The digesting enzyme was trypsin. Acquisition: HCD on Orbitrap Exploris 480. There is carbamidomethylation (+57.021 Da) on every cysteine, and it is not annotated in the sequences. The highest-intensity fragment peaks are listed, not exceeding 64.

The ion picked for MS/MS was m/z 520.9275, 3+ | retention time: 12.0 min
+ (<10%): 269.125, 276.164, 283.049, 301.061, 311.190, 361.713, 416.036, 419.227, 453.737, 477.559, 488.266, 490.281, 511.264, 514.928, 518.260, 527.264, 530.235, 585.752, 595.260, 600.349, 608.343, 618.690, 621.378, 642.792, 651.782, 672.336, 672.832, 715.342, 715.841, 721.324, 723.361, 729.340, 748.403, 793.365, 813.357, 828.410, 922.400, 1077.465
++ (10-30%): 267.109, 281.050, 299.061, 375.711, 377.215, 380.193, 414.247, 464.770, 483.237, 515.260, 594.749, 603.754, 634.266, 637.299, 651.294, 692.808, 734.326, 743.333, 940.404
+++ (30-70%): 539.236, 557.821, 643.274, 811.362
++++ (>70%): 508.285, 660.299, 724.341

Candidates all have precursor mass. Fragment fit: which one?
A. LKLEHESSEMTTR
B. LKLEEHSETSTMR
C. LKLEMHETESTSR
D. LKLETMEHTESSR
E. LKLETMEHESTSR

Answer: A

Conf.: firm, 99%
Interpreted peaks: 276.164 is y2 | 377.215 is y3 | 637.299 is y5 | 811.362 is y7 | 940.404 is y8 | 1077.465 is y9 | 539.236 is y9(2+) | 603.754 is y10(2+) | 660.299 is y11(2+) | 621.378 is b5 | 311.190 is b5(2+) | 375.711 is b6(2+) | 419.227 is b7(2+) | 527.264 is b9(2+) | 922.400 is y8-H2O | 530.235 is y9-H2O(2+) | 594.749 is y10-H2O(2+) | 651.294 is y11-H2O(2+) | 651.782 is y11-NH3(2+) | 715.342 is y12-H2O(2+) | 453.737 is b8-H2O(2+) | 518.260 is b9-H2O(2+) | 514.928 is precursor-H2O(3+) | 267.109 is int(EH) | 380.193 is int(LEH) | 508.285 is int(KLEH) | 515.260 is precursor-H2O(3+) M+1 | 715.841 is y12-H2O(2+) M+1